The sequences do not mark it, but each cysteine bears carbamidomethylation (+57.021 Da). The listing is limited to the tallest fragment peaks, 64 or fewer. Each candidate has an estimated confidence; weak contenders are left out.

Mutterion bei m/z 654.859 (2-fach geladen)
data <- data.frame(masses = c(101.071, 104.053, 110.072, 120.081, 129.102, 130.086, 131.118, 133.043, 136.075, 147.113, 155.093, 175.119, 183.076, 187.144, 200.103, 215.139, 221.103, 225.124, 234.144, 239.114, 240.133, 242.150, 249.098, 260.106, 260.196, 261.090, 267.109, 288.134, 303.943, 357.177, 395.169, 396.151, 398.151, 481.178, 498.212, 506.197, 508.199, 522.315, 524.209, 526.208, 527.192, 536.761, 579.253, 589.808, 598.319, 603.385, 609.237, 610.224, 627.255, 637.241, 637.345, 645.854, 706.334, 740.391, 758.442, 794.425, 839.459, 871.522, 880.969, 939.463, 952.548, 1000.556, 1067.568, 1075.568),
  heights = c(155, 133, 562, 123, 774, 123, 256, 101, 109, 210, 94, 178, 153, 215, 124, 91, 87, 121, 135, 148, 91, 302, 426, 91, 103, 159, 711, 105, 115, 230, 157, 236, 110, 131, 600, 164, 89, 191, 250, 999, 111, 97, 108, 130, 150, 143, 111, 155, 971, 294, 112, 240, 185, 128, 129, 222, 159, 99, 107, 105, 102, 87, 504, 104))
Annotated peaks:
* 147.113 = y1 +K
* 234.144 = y2 +S
* 603.385 = y5 +KLQ
* 740.391 = y6 +D(na)
* 839.459 = y7 +V
* 952.548 = y8 +L
* 1067.568 = y9 +D
* 598.319 = y10²⁺ +Q
* 242.150 = b2 +LQ
* 357.177 = b3 +D
* 706.334 = b6 +LVD(na)
* 1075.568 = b9 +KLQ
* 129.102 = y1-H2O
* 130.086 = y1-NH3
* 589.808 = y10-NH3²⁺
* 225.124 = b2-NH3
* 645.854 = precursor-H2O²⁺
* 101.071 = Q immonium
ID: LQDLVDKLQSK plus a sodium ion in place of a proton (+21.982 Da), site not determined
Confidence: 0.90
Competing matches: nothing close
Precursor neutral mass: 1307.703 Da

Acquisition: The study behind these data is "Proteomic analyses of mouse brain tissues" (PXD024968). The sample was taken from Mus musculus. Digest: trypsin. Spectra from Q Exactive HF, fragmentation method HCD.